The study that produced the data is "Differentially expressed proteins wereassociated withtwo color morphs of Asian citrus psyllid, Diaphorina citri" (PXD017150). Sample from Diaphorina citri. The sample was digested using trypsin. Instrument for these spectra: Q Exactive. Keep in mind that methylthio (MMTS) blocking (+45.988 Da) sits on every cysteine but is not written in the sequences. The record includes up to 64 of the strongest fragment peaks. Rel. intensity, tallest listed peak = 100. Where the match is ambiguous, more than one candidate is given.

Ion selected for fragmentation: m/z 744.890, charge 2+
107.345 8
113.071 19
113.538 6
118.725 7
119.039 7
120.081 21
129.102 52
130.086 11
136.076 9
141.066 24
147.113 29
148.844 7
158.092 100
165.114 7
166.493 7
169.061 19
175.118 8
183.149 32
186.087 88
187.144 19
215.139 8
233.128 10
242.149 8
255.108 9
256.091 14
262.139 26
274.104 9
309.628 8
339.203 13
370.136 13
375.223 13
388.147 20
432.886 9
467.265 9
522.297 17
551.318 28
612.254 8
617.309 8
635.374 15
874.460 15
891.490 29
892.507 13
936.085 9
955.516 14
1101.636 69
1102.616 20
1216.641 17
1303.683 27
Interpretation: NASDPIQQLFLDK
P(correct): 0.99
Bond coverage: 9 of 12
Precursor neutral mass: 1487.765 Da
Order taken from the database: N1-A2, P5-I6
Peak annotations: {"158.092": "a2", "186.087": "b2", "1101.636": "y9", "129.102": "y1-H2O", "891.490": "y7", "147.113": "y1", "551.318": "y9++", "1303.683": "y11", "262.139": "y2", "120.081": "imm F", "388.147": "b4", "169.061": "b2-NH3", "1216.641": "y10", "522.297": "y4", "874.460": "y7-NH3", "635.374": "y5", "256.091": "b3-NH3", "375.223": "y3", "339.203": "internal PIQ", "370.136": "b4-H2O", "130.086": "y1-NH3", "274.104": "internal ASD", "255.108": "b3-H2O", "242.149": "internal IQ"}